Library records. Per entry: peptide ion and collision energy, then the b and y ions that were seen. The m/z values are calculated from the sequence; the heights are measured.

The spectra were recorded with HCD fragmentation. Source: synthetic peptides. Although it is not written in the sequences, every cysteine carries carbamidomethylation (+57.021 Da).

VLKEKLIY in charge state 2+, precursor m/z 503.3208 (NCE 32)
182.081:66 <y1>
213.160:31 <b2>
295.165:19 <y2>
341.255:3 <b3>
356.242:13 <b6²⁺>
397.245:38 <y6²⁺>
408.249:1 <y3>
412.784:19 <b7²⁺>
453.787:39 <y7²⁺>
470.297:14 <b4>
536.344:14 <y4>
598.392:11 <b5>
665.387:30 <y5>
711.476:36 <b6>
793.482:100 <y6>
824.560:18 <b7>
906.566:17 <y7>

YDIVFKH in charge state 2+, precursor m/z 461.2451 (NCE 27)
156.077:75 <y1>
279.098:100 <b2>
284.172:22 <y2>
322.200:39 <y5²⁺>
379.713:20 <y6²⁺>
392.182:35 <b3>
431.240:60 <y3>
491.250:8 <b4>
530.309:84 <y4>
638.318:3 <b5>
643.393:89 <y5>
758.420:67 <y6>

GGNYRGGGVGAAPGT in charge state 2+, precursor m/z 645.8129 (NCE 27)
274.140:100 <y3>
345.177:9 <y4>
473.728:4 <b11²⁺>
509.247:4 <b12²⁺>
557.773:2 <b13²⁺>
586.284:2 <b14²⁺>
818.390:3 <b9>
875.412:2 <b10>
946.449:11 <b11>
1017.486:89 <b12>

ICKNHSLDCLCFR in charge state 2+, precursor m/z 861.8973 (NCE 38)
175.119:22 <y1>
274.122:29 <b2>
322.187:9 <y2>
482.218:12 <y3>
516.260:13 <b4>
604.271:6 <y9²⁺>
755.333:85 <y5>
805.355:12 <y12²⁺>
870.360:34 <y6>
983.444:43 <y7>
1070.476:100 <y8>
1128.492:7 <b9>
1207.535:64 <y9>
1321.578:33 <y10>
1449.673:8 <y11>